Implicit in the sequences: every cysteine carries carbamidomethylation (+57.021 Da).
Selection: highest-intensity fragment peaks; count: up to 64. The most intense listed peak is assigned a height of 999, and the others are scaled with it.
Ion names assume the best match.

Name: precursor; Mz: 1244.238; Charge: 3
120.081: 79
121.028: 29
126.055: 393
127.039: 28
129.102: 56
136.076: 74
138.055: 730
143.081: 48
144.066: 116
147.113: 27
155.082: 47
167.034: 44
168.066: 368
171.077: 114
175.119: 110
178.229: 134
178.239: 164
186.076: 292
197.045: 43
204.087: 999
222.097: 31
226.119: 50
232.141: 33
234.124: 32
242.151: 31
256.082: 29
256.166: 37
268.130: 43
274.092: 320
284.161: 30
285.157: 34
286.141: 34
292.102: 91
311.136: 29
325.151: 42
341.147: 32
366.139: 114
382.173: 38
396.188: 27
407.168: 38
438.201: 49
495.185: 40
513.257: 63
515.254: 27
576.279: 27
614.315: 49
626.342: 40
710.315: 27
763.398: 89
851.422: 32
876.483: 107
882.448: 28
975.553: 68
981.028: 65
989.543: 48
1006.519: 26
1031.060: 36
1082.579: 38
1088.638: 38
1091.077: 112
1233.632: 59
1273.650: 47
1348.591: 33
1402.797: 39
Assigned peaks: 204.087 is HexNAc; 138.055 is HexNAc fragment; 168.066 is HexNAc-2H2O; 274.092 is NeuAc-H2O; 186.076 is HexNAc-H2O; 144.066 is HexNAc fragment; 366.139 is HexHexNAc; 1091.077 is Y1²⁺; 175.119 is y1; 876.483 is y7; 292.102 is NeuAc; 763.398 is y6; 120.081 is immonium F; 975.553 is y8; 513.257 is y4; 989.543 is Y0²⁺; 1273.650 is Y3²⁺; 626.342 is y5; 1402.797 is y12; 1088.638 is y9; 576.279 is b5
ID: NSFN[Glycan:HexNAc4Hex4NeuAc1]ISNLLVLHLSHNR selected as M+1
Confidence: good
Mods: an N-glycan of composition HexNAc4Hex4NeuAc1 on N4; Chemical formula: C154H249N33O73; Calculated monoisotopic mass: 3728.6786 Da; Explained intensity: 63%; Cleavages seen: 8 of 16; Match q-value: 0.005; Order taken from the database: N1-I5, S6-L8, S14-N16

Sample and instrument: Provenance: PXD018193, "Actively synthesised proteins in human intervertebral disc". Species sampled: Homo sapiens. Disc explants cultured 7 days in hypoxia with Arg6/Lys4 SILAC medium; pulverised, GuHCl extraction, ethanol precipitation, TCEP/iodoacetamide, Trypsin/LysC digestion; nanoLC C18 50 cm, Orbitrap Fusion Lumos positive DDA HCD. Experimental condition: material: nucleus pulposus; treatment: ex vivo explant culture with heavy arginine and lysine in hypoxia (1% oxygen); time: 7 days; medium: arginine- and lysine-free alpha-MEM with 10% dialysed FBS, Arg6 and Lys4. Protease for the digest: trypsin. Which instrument and fragmentation? Orbitrap Fusion Lumos and HCD.